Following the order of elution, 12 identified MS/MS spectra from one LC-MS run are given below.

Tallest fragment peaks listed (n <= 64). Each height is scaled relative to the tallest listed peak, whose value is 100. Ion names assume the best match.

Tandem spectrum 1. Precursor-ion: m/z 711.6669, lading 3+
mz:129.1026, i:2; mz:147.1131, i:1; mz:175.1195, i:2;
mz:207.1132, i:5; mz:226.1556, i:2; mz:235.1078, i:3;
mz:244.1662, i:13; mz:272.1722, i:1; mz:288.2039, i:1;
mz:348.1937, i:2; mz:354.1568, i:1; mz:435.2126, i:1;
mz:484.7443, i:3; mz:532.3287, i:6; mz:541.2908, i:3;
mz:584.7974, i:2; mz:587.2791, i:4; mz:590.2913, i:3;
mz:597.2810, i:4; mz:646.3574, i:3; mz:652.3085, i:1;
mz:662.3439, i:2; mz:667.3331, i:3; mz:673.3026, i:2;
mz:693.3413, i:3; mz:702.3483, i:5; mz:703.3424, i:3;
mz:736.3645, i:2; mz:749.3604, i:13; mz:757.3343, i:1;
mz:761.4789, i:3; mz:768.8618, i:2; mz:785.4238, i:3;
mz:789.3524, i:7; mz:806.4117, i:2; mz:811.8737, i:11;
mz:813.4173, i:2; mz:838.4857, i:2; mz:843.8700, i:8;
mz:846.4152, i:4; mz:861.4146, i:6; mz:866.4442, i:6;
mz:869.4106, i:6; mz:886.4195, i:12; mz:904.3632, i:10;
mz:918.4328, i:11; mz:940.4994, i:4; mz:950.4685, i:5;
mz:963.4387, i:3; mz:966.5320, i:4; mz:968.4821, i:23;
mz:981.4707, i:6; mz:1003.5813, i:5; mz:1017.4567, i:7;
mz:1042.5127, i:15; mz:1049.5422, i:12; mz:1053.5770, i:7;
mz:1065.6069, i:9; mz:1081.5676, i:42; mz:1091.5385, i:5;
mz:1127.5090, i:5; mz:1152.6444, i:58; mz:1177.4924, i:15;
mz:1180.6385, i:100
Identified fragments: 175.1195 is y1 +R | 652.3085 is y5 | 749.3604 is y6 +P | 886.4195 is y7 +H | 1042.5127 is y9 +GV | 590.2913 is y10^2 +H | 843.8700 is y15^2 | 235.1078 is b2 +SF | 348.1937 is b3 +L | 811.8737 is y15-CH4SO^2 | 207.1132 is a2
Likeliest peptide: SFLVSSDM[+15.9949]AHGVHPNYAER
Match probability: 90%
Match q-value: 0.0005
Neutral mass: 2131.979 Da
Order not shown by the fragments: S1-F2, S5-A9, G11-V12, N15-E18

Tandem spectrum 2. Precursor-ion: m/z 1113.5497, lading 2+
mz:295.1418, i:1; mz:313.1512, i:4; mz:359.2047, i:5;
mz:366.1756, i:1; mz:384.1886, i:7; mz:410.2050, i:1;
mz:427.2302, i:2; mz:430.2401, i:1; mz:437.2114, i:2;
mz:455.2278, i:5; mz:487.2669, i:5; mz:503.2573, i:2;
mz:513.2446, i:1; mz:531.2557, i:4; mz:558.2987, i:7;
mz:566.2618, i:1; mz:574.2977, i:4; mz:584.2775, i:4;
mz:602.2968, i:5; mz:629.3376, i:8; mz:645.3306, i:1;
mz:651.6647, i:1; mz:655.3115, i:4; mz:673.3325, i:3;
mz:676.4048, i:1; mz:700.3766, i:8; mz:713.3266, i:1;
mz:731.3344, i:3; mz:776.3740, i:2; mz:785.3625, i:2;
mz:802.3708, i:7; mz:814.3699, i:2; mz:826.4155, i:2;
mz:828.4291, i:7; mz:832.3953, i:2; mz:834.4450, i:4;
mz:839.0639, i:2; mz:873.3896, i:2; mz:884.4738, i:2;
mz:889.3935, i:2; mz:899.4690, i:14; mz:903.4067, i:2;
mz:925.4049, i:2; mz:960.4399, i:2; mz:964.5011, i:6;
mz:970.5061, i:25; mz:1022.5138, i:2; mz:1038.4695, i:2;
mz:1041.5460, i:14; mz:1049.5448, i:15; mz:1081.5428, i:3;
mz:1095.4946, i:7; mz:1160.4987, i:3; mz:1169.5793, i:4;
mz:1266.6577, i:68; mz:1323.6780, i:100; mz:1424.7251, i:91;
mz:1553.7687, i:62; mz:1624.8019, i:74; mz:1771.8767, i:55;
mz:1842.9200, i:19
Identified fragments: 359.2047 is y3 +PSR | 430.2401 is y4 +A | 487.2669 is y5 +G | 558.2987 is y6 +A | 629.3376 is y7 +A | 700.3766 is y8 +A | 828.4291 is y9 +Q | 899.4690 is y10 +A | 970.5061 is y11 +A | 1041.5460 is y12 +A | 1266.6577 is y14 +PQ | 1323.6780 is y15 +G | 1424.7251 is y16 +T | 1553.7687 is y17 +E | 1624.8019 is y18 +A | 1771.8767 is y19 +F | 1842.9200 is y20 +A | 384.1886 is b4 | 455.2278 is b5 +A | 602.2968 is b6 +F | 673.3325 is b7 +A | 802.3708 is b8 +E | 960.4399 is b10 +TG | 366.1756 is b4-H2O | 437.2114 is b5-H2O | 584.2775 is b6-H2O | 655.3115 is b7-H2O | 427.2302 is a5 | 574.2977 is a6 | 295.1418 is int PSQ-H2O | 313.1512 is int PSQ | 531.2557 is int PSQAF
Likeliest peptide: APSQAFAETGPQAAAQAAAGAPSR
Match probability: 99%
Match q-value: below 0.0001
Neutral mass: 2225.085 Da
Order not shown by the fragments: A1-Q4, P11-Q12, P22-R24

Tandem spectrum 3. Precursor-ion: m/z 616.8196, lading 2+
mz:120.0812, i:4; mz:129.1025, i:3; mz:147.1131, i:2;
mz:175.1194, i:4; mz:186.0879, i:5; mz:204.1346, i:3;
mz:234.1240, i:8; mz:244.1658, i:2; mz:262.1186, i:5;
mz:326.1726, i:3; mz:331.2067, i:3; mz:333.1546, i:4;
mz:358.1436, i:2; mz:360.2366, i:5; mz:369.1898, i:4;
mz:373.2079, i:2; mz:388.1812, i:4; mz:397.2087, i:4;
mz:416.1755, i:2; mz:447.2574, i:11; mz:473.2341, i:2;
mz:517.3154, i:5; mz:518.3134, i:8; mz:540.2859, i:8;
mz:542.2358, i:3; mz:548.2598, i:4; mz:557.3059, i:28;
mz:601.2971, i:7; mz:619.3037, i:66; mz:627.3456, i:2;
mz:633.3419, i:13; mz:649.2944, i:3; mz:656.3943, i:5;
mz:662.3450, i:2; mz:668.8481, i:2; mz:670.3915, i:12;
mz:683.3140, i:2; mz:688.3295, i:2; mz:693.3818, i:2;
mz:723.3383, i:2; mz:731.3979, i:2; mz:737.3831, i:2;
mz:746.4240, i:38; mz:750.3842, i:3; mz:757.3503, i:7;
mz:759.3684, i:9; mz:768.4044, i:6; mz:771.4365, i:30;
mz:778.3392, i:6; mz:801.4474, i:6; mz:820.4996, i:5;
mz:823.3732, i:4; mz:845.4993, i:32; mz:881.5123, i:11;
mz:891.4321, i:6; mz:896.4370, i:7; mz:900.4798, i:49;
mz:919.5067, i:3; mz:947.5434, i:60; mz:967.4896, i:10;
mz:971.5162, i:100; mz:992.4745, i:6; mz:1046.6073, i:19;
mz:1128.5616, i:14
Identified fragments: 175.1194 is y1 +R | 331.2067 is y3 +GV | 557.3059 is y5 +PE | 670.3915 is y6 +L | 771.4365 is y7 +T | 900.4798 is y8 +E | 971.5162 is y9 +A | 262.1186 is b2 +NF | 333.1546 is b3 +A | 234.1240 is a2 | 397.2087 is int LPEG | 120.0812 is immonium F
Likeliest peptide: NFAETLPEGVR
Match probability: 99%
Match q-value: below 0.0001
Neutral mass: 1231.625 Da
Order not shown by the fragments: N1-F2, P7-E8, G9-V10

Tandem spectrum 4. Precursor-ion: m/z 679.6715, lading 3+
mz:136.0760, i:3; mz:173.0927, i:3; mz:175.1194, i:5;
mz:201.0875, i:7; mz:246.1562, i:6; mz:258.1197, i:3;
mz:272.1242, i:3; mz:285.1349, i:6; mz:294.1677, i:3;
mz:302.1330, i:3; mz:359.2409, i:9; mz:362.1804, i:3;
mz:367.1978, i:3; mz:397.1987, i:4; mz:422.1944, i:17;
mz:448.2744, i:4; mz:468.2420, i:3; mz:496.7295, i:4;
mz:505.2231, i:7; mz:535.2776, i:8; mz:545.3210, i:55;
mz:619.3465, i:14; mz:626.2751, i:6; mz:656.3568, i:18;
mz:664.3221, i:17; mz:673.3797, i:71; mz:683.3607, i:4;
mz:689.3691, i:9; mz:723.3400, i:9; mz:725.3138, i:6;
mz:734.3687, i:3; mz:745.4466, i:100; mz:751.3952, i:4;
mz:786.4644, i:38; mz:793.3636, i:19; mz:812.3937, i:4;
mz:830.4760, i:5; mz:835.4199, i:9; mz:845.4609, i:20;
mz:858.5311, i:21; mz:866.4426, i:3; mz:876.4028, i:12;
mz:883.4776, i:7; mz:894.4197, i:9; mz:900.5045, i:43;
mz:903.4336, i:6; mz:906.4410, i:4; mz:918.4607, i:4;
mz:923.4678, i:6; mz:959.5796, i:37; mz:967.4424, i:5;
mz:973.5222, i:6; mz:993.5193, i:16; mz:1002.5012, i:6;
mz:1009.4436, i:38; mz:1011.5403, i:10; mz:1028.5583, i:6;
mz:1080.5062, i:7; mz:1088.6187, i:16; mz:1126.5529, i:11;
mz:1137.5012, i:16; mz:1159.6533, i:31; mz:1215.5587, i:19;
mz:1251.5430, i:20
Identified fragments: 175.1194 is y1 +R | 246.1562 is y2 +A | 359.2409 is y3 +L | 545.3210 is y4 +W | 673.3797 is y5 +Q | 786.4644 is y6 +L | 900.5045 is y7 +N | 1028.5583 is y8 +Q | 285.1349 is b2 +FH | 422.1944 is b3 +H | 535.2776 is b4 +I | 664.3221 is b5 +E | 793.3636 is b6 +E | 894.4197 is b7 +T | 1009.4436 is b8 +D | 505.2231 is b8^2 | 1137.5012 is b9 +Q | 1251.5430 is b10 +N | 626.2751 is b10^2 | 656.3568 is y5-NH3 | 883.4776 is y7-NH3 | 1011.5403 is y8-NH3 | 876.4028 is b7-H2O
Likeliest peptide: FHHIEETDQNLQWLAR
Match probability: 99%
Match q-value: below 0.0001
Neutral mass: 2035.993 Da
Order not shown by the fragments: F1-H2

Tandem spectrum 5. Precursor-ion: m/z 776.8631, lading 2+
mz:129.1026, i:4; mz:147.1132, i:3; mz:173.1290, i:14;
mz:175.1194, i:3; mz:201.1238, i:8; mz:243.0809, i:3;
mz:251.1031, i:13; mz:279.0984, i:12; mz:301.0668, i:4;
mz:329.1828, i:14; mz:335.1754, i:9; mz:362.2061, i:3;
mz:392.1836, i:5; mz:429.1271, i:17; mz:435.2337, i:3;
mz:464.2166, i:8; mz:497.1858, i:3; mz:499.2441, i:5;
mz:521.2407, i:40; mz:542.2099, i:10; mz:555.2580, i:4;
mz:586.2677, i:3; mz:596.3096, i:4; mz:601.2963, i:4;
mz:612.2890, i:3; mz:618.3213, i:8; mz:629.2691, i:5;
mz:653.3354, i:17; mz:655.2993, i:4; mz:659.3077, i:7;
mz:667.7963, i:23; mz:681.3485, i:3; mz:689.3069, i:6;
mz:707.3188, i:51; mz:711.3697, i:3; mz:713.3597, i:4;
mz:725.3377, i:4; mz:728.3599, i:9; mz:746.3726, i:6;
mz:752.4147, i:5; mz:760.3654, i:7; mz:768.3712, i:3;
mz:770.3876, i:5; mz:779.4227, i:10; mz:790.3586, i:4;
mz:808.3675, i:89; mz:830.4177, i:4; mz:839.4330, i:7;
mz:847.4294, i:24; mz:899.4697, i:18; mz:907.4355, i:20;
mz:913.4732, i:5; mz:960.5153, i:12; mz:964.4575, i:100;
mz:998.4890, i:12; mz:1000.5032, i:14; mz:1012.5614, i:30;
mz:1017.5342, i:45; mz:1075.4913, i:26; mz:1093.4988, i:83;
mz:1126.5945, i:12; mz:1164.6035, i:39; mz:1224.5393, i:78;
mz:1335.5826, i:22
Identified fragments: 147.1132 is y1 +K | 335.1754 is y3 +GM | 464.2166 is y4 +E | 521.2407 is y5 +G | 707.3188 is y6 +W | 808.3675 is y7 +T | 907.4355 is y8 +V | 964.4575 is y9 +G | 1093.4988 is y10 +E | 1224.5393 is y11 +M | 201.1238 is b2 +SI | 329.1828 is b3 +Q | 129.1026 is y1-H2O | 689.3069 is y6-H2O | 790.3586 is y7-H2O | 1075.4913 is y10-H2O | 1335.5826 is y12-NH3 | 667.7963 is y12-H2O^2 | 173.1290 is a2
Likeliest peptide: SIQMEGVTWGEGMK
Match probability: 99%
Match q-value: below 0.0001
Neutral mass: 1551.712 Da
Order not shown by the fragments: S1-I2, G12-M13

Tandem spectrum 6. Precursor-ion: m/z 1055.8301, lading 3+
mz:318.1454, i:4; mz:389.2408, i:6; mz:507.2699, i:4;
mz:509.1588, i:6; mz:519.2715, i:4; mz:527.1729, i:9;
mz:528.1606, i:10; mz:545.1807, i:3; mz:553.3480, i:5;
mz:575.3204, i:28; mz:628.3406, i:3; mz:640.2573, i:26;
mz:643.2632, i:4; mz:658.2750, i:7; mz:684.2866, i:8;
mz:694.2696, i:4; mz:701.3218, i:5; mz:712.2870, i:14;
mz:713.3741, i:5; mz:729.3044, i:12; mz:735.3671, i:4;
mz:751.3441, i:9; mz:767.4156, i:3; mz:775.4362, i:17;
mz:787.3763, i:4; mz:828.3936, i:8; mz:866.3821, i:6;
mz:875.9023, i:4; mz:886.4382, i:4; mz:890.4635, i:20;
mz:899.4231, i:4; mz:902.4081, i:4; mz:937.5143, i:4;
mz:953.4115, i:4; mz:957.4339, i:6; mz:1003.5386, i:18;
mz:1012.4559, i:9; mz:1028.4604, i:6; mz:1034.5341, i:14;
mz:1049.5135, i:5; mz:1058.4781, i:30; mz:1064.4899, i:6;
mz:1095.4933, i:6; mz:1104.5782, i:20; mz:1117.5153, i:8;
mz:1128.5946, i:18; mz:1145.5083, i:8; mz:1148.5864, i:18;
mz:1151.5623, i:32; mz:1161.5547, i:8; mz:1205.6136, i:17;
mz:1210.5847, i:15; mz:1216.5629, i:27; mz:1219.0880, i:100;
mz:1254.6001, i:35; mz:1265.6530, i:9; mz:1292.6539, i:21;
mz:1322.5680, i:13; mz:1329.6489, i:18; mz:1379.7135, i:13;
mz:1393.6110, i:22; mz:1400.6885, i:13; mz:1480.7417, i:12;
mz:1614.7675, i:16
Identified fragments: 389.2408 is y3 +IEK | 575.3204 is y4 +W | 775.4362 is y6 +SI | 890.4635 is y7 +D | 1003.5386 is y8 +L | 1104.5782 is y9 +T | 1292.6539 is y11 +ST | 1379.7135 is y12 +S | 1480.7417 is y13 +T | 1219.0880 is y22^2 | 1254.6001 is y23^2 +A | 545.1807 is b5 | 658.2750 is b6 +L | 729.3044 is b7 +A | 1161.5547 is y21-H2O^2 | 1210.5847 is y22-NH3^2 | 527.1729 is b5-H2O | 528.1606 is b5-NH3 | 640.2573 is b6-H2O | 712.2870 is b7-NH3
Likeliest peptide: EGDENLAPQSQSGKDETSSTTLDSIWIEK
Match probability: 90%
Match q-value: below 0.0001
Neutral mass: 3164.468 Da
Order not shown by the fragments: E1-N5, P8-E16, S19-T20, S24-I25, I27-K29

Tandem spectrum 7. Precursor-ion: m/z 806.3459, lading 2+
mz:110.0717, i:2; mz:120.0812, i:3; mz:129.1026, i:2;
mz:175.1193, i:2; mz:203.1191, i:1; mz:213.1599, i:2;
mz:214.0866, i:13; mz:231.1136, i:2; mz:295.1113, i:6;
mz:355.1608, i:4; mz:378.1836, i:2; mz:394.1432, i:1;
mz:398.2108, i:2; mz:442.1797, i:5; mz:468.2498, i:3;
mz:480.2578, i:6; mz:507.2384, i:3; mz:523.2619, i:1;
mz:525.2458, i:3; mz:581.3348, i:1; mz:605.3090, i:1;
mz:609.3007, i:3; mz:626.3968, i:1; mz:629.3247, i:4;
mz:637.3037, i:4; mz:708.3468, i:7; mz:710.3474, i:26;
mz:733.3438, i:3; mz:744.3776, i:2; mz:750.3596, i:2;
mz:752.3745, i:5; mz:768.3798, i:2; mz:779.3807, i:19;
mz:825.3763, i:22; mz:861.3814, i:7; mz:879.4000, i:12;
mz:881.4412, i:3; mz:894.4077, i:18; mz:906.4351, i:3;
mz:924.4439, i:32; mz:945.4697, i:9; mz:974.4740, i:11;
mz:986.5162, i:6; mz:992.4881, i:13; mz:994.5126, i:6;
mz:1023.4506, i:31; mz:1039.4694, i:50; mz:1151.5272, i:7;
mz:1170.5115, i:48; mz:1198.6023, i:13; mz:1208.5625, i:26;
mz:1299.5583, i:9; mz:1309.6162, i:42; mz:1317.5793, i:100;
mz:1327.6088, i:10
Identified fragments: 175.1193 is y1 +R | 480.2578 is y4 +TGF | 609.3007 is y5 +E | 710.3474 is y6 +T | 825.3763 is y7 +D | 924.4439 is y8 +V | 1039.4694 is y9 +D | 1170.5115 is y10 +M | 1317.5793 is y11 +F | 295.1113 is b2 +FM[+15.9949] | 442.1797 is b3 +F | 906.4351 is y8-H2O | 1299.5583 is y11-H2O | 231.1136 is b2-CH4SO | 378.1836 is b3-CH4SO | 394.1432 is int FMD | 120.0812 is immonium F
Likeliest peptide: FM[+15.9949]FMDVDTETGFR
Match probability: 99%
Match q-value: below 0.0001
Neutral mass: 1610.677 Da
Order not shown by the fragments: F1-M2, T10-F12

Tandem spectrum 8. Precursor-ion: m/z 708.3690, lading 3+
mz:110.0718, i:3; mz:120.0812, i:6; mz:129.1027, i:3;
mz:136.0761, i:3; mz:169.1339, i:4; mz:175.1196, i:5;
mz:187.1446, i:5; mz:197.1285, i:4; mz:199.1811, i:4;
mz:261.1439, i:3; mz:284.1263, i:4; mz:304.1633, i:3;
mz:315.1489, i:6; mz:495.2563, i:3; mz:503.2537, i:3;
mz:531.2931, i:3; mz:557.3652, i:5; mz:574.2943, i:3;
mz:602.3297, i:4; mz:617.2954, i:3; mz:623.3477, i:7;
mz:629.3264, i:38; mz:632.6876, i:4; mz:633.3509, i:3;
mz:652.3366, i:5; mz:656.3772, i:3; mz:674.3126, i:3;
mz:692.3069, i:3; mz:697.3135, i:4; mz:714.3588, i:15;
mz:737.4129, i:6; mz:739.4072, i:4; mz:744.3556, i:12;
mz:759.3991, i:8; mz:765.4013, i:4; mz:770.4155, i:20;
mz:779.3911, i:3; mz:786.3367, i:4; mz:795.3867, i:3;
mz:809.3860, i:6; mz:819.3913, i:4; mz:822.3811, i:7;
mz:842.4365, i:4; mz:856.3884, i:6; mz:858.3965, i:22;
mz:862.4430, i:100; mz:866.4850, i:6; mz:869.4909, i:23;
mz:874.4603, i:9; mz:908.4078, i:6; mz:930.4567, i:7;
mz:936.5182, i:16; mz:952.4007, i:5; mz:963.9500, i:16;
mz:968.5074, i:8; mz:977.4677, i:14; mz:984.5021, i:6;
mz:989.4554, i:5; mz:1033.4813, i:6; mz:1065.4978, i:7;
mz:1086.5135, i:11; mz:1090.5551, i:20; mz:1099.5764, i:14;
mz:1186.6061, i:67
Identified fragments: 175.1196 is y1 +R | 304.1633 is y2 +E | 629.3264 is y5 +PVE | 744.3556 is y6 +D | 858.3965 is y7 +N | 1086.5135 is y9 +DI | 623.3477 is b5 | 770.4155 is b6 +F | 869.4909 is b7 +V | 633.3509 is b11^2 | 284.1263 is int PAD | 120.0812 is immonium F
Likeliest peptide: KFTFVFVPADINDPVEER
Match probability: 99%
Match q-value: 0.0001
Neutral mass: 2122.085 Da
Order not shown by the fragments: K1-V5, P8-A9, D10-I11, P14-E16

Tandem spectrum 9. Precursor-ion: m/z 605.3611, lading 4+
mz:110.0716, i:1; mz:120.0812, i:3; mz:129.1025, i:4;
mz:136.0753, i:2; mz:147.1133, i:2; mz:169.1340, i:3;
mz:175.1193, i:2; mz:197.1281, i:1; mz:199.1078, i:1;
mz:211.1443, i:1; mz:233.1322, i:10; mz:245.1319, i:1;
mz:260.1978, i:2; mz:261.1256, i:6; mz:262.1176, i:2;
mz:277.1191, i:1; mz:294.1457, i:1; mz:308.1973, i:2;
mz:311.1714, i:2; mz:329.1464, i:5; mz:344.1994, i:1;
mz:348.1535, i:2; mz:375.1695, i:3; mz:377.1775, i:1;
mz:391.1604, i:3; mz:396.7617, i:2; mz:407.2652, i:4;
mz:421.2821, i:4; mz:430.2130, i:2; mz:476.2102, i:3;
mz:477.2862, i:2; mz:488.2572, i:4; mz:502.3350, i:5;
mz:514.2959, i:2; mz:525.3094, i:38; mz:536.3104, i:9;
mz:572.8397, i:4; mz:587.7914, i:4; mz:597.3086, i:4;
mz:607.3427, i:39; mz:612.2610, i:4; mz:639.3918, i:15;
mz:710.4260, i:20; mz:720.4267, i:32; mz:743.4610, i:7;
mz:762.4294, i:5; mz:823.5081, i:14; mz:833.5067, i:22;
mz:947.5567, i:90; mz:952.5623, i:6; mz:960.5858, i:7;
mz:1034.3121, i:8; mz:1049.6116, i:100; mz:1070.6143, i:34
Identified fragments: 175.1193 is y1 +R | 502.3350 is y4 +TIL | 639.3918 is y5 +H | 710.4260 is y6 +A | 823.5081 is y7 +I | 952.5623 is y8 +E | 1049.6116 is y9 +P | 525.3094 is y9^2 | 308.1973 is int PPL | 421.2821 is int PPLL | 110.0716 is immonium H | 136.0753 is immonium Y
Likeliest peptide: LKPPLLTLATTGYPEIAHTILR
Match probability: 90%
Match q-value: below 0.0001
Neutral mass: 2417.415 Da
Order not shown by the fragments: L1-Y13, T19-L21

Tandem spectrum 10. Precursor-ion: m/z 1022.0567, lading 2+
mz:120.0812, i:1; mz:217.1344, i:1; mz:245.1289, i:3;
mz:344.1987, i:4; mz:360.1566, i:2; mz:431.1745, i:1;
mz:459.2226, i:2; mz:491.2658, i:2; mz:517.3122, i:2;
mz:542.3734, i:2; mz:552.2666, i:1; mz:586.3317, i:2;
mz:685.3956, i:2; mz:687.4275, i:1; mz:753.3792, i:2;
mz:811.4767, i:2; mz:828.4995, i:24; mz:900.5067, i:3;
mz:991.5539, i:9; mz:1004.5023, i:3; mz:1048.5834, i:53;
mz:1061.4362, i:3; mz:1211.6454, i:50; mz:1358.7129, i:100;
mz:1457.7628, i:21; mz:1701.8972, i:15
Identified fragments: 517.3122 is y4 | 828.4995 is y7 +PTI | 991.5539 is y8 +Y | 1048.5834 is y9 +G | 1211.6454 is y10 +Y | 1358.7129 is y11 +F | 1457.7628 is y12 +V | 1701.8972 is y14 +PF | 586.3317 is b5 | 685.3956 is b6 +V | 811.4767 is y7-NH3 | 217.1344 is int PF-CO | 245.1289 is int PF | 344.1987 is int PFV | 360.1566 is int DPF | 459.2226 is int DPFV | 491.2658 is int PFVF | 120.0812 is immonium F
Likeliest peptide: LLDPFVFYGYPTIQTLR
Match probability: 99%
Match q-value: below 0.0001
Neutral mass: 2042.099 Da
Order not shown by the fragments: L1-D3, P4-F5, P11-I13, Q14-R17

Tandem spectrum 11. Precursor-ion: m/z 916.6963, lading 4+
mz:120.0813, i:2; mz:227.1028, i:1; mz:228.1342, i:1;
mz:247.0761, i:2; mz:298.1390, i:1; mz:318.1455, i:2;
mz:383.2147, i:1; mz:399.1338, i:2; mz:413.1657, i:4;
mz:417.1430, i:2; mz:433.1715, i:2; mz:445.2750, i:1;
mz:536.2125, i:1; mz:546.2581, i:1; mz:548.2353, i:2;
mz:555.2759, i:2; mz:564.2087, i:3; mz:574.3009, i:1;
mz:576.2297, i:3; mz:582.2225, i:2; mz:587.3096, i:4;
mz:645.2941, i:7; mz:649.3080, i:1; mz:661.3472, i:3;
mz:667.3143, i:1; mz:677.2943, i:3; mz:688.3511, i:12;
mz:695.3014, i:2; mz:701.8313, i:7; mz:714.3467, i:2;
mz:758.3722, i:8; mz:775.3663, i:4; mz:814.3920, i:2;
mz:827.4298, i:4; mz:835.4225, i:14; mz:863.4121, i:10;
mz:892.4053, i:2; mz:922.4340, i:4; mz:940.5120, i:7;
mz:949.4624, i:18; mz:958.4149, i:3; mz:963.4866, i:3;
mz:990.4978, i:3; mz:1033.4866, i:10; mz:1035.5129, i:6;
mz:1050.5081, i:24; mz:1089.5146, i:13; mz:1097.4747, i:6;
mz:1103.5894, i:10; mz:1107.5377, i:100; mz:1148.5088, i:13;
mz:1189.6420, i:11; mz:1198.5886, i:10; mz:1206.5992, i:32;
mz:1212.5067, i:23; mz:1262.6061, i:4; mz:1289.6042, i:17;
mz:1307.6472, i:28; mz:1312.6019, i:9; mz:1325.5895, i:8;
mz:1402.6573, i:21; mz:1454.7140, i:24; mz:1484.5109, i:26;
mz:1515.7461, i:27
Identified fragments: 383.2147 is y3 +HAR | 587.3096 is y5 +GF | 688.3511 is y6 +T | 835.4225 is y7 +F | 949.4624 is y8 +N | 1050.5081 is y9 +T | 1107.5377 is y10 +G | 1206.5992 is y11 +V | 1307.6472 is y12 +T | 1454.7140 is y13 +F | 990.4978 is y26^3 | 247.0761 is b2 +MD | 582.2225 is b5 +TSF | 695.3014 is b6 +L | 1033.4866 is y9-NH3 | 1089.5146 is y10-H2O | 417.1430 is b4-H2O | 564.2087 is b5-H2O | 677.2943 is b6-H2O | 667.3143 is a6 | 227.1028 is int PE | 298.1390 is int PEA | 413.1657 is int PEAD | 576.2297 is int PEADY | 120.0813 is immonium F
Likeliest peptide: MDTSFLPEADYPERPYAILFTVGTNFTGFHAR
Match probability: 90%
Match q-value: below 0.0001
Neutral mass: 3662.756 Da
Order not shown by the fragments: M1-D2, T3-F5, P7-L19, G28-F29, H30-R32

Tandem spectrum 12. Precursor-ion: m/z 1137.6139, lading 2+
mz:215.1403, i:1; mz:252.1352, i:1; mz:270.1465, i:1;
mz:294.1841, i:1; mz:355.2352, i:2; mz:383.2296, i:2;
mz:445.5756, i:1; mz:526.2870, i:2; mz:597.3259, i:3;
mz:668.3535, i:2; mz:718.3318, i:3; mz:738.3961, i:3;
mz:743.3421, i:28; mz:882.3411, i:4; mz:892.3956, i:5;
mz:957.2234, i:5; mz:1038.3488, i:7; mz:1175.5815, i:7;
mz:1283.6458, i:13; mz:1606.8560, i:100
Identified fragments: 743.3421 is y6 | 1283.6458 is y11 | 1606.8560 is y14 +PLI | 270.1465 is b3 +APT | 383.2296 is b4 +I | 597.3259 is b6 +VD | 668.3535 is b7 +A | 252.1352 is b3-H2O | 355.2352 is a4 | 215.1403 is int TI | 526.2870 is int PTIVD
Likeliest peptide: APTIVDAPLIQLLADGYGQYR
Match probability: 90%
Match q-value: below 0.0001
Neutral mass: 2273.213 Da
Order not shown by the fragments: A1-T3, V5-D6, P8-I10, Q11-D15, G16-R21

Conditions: The study covers Homo sapiens and Toxoplasma gondii RH. Conditions of this sample: strain: RH AP2XII-1 mAID / AP2XI-2 mAID; material: infected human foreskin fibroblast cells; genotype: AP2XII-1 and AP2XI-2 conditional double knockdown (auxin-inducible degron); treatment: indole-3-acetic acid (AP2 depletion); time: 48 h; medium: DMEM with 10% fetal bovine serum. The protein sample was treated with trypsin for digestion. Instrument used: Q Exactive HF.